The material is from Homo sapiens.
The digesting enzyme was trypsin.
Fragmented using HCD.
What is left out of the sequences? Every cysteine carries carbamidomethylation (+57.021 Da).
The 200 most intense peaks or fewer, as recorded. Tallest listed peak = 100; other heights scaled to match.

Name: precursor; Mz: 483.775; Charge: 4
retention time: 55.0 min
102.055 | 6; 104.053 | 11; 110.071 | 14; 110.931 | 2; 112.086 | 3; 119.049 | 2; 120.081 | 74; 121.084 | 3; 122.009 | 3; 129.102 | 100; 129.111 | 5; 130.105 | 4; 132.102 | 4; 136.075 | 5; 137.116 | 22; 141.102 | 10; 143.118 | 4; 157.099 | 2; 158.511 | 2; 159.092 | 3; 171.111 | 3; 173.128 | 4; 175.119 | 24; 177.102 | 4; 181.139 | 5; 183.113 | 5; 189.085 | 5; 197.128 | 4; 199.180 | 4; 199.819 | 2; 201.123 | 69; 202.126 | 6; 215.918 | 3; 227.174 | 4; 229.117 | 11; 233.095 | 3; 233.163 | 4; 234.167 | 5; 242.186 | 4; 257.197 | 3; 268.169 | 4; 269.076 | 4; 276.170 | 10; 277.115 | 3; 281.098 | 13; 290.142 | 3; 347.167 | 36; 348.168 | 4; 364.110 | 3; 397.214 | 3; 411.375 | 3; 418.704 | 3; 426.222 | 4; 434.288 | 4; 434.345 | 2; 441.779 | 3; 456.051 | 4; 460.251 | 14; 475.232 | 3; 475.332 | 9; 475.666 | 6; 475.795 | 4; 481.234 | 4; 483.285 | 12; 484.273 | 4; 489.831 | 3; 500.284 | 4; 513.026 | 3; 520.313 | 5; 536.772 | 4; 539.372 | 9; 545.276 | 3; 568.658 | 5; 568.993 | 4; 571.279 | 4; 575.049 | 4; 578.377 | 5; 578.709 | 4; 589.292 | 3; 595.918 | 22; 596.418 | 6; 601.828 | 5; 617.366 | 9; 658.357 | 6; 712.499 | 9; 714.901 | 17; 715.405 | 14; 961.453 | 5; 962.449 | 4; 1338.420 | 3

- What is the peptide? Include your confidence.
  DLFKLILKKEDELGDR (high, 99%)

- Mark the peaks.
  175.119,y1+
290.142,y2+
347.167,y3+
460.251,y4+
589.292,y5+
961.453,y8+
481.234,y8++
545.276,y9++
601.828,y10++
658.357,y11++
714.901,y12++
568.658,y14+++
229.117,b2+
617.366,b5+
571.279,y5-H2O+
536.772,y9-NH3++
201.123,a2+
143.118,int(LG-CO)
171.111,int(LG)
199.180,int(LI-CO)
227.174,int(LI)
242.186,int(KL)
257.197,int(KK)
276.170,int(FK)
102.055,imm E
112.086,imm R-NH3
120.081,imm F
121.084,imm F isotope
202.126,a2+ isotope
348.168,y3+ isotope
568.993,y14+++ isotope
715.405,y12++ isotope
962.449,y8+ isotope

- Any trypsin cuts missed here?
  3, namely after K4, K8 and K9.

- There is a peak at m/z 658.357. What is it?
  Assignment for m/z 658.357: y11++, i.e. the last 11 residues (ILKKEDELGDR), charge 2+.

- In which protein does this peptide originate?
  Interleukin-18 (IL18, Q14116), residues 168 to 183.